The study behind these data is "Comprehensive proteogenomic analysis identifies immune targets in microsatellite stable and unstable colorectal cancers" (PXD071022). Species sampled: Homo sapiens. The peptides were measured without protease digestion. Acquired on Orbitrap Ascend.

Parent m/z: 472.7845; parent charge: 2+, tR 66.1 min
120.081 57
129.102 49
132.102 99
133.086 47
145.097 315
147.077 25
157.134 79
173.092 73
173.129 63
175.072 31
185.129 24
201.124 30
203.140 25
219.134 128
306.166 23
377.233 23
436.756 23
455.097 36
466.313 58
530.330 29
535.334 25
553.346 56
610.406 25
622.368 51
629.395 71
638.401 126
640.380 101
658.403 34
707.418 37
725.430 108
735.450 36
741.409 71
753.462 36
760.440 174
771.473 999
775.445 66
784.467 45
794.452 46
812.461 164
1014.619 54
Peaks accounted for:
  129.102 y_1-H2O+
  157.134 a_2+
  185.129 b_2+
  530.330 y_5+
  629.395 y_6+
  760.440 y_7+
Shortlist:
- ALMVNGVLK (0.90)
Mass error: +2.1 ppm; Backbone bonds with an ion: 3 of 8; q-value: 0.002; Protein's organism: Homo sapiens; Observed mass: 943.554 Da
Likely interfering peptide: TAPRVLSSL/2 at m/z 472.28, with y_1+ 132.102, b_2+ 173.092, y_2+ 219.134, y_3+ 306.166, b_6+ 638.401, b_7+ 725.430, y_7+ 771.473, b_8+ 812.461